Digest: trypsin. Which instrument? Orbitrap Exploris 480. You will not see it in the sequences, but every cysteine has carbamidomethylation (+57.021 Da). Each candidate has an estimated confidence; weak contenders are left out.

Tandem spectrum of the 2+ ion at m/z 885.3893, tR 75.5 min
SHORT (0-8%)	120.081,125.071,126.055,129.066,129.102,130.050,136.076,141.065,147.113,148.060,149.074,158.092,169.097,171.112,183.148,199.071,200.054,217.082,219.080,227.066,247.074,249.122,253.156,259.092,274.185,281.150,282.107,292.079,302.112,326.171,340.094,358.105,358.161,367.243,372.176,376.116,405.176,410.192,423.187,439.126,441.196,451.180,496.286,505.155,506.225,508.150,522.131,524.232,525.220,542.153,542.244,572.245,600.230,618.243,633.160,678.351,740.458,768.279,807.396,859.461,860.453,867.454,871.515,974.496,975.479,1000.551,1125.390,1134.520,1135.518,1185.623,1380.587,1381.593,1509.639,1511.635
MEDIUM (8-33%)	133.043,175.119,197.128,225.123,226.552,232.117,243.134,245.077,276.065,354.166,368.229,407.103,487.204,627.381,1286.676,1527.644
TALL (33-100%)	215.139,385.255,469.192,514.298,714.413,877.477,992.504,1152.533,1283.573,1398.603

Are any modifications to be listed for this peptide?
The answer is no.

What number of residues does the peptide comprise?
It contains 14 residues.

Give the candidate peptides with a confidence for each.
ELEDMCDYSLEPIR
Estimated probability: 99%

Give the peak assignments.
y1 (175.12), y3 (385.26), y4 (514.30), y5 (627.38), y6 (714.41), y7 (877.48), y8 (992.50), y9 (1152.53), y10 (1283.57), y11 (1398.60), y12 (1527.64), b2 (243.13), b3 (372.18), b4 (487.20), b5 (618.24), y1-17 (158.09), y3-18 (367.24), y3-17 (368.23), y4-18 (496.29), y7-18 (859.46), y7-17 (860.45), y8-18 (974.50), y8-17 (975.48), y9-18 (1134.52), y11-18 (1380.59), y12-18 (1509.64), b2-18 (225.12), b3-18 (354.17), b4-18 (469.19), b5-18 (600.23), b9-18 (1125.39), a2 (215.14), internal ED-28 (217.08), internal DM-28 (219.08), internal ED-18 (227.07), internal ED (245.08), internal DM (247.07), internal CD (276.07), internal MC (292.08), internal EDM-18 (358.11), internal LED (358.16), internal EDM (376.12), internal DMC (407.10), internal CDY (439.13), internal DMCD (522.13), immonium C(cam) (133.04), immonium Y (136.08), y11-18 M+1 (1381.59)